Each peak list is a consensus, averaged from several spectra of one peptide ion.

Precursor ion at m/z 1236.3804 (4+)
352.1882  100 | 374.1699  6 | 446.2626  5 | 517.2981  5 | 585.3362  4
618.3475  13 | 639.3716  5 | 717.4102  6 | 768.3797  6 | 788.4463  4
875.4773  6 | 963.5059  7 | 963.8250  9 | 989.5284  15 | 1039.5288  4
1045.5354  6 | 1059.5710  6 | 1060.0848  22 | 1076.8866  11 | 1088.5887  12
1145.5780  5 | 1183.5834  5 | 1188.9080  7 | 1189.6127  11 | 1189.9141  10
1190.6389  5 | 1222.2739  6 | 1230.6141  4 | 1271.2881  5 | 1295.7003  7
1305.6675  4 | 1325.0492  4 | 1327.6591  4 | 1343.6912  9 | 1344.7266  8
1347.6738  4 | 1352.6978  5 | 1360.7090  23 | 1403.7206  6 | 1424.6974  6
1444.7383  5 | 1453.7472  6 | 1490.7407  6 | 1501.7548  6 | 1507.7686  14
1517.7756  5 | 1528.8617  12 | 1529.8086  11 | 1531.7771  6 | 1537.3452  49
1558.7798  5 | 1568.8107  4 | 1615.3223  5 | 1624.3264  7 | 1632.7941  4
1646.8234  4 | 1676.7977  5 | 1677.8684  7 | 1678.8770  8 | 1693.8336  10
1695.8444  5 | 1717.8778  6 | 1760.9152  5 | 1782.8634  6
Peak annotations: 1360.7090 = y14 | 989.5284 = y10 | 1507.7686 = y15 | 618.3475 = y6 | 1088.5887 = y11 | 1189.6127 = y12 | 1693.8336 = y16 | 1343.6912 = y14-NH3 | 1295.7003 = b24(2+) | 1782.8634 = b32-H2O(2+) | 717.4102 = y7 | 1403.7206 = b26(2+) | 875.4773 = y9 | 1490.7407 = y15-NH3 | 446.2626 = y4 | 517.2981 = y5 | 639.3716 = b6 | 1760.9152 = b16 | 1676.7977 = y16-NH3 | 1568.8107 = b29(2+) | 788.4463 = y8
Match: LDPVTLEVTQAIHN[Deamidated]DLKPFGATIN[Deamidated]N[Deamidated]TTQTLWFGNTVNSAVTAIDAK
Estimated probability: 90%
Other candidates: nothing close
PTMs: deamidation on N14, deamidation on N24 and deamidation on N25
Monoisotopic mass: 4941.4924 Da
Intensity explained: 30%
Backbone bonds with an ion: 17 of 45

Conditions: The specimen is from Escherichia coli. Precursors were fragmented using HCD.